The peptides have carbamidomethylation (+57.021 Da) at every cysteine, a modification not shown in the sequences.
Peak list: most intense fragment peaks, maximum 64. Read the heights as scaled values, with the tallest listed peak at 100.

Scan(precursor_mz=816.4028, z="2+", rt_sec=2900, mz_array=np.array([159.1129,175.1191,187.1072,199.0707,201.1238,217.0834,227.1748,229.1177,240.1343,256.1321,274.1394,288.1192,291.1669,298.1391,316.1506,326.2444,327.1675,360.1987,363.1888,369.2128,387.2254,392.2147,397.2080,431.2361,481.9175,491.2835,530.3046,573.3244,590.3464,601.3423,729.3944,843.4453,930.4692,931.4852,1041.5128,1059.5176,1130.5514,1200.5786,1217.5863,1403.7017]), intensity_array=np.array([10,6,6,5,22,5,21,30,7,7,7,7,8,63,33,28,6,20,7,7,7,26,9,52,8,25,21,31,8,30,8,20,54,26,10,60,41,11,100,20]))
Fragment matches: y1+ = 175.1191, y3+ = 360.1987, y4+ = 431.2361, y5+ = 530.3046, y6+ = 601.3423, y7+ = 729.3944, y8+ = 843.4453, y9+ = 930.4692, y10+ = 1059.5176, y11+ = 1130.5514, y12+ = 1217.5863, b2+ = 229.1177, b3+ = 316.1506, y10-H2O+ = 1041.5128, b3-H2O+ = 298.1391, b4-H2O+ = 397.2080, a2+ = 201.1238, internal SV-CO = 159.1129, internal SV = 187.1072, internal ES-H2O = 199.0707, internal ES = 217.0834, internal SVS = 274.1394, internal SAE = 288.1192
Match: VESVSAESNQAVAGQR [firm]
PTMs: none | Elemental formula: C65H110N22O27 | Error: -0.0 ppm | Matched intensity: 71% | Backbone bonds with an ion: 13 of 15 | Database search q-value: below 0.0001 | Protein's organism: Pseudomonas aeruginosa | Precursor neutral mass: 1630.791 Da

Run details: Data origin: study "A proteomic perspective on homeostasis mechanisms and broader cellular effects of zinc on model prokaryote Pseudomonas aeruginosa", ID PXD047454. This sample is of Pseudomonas aeruginosa PAO1 origin. Conditions of this sample: material: cells; medium: M9 minimal medium; time: 16 h (mid-log phase). Digestion enzyme: trypsin. Spectra from Q Exactive.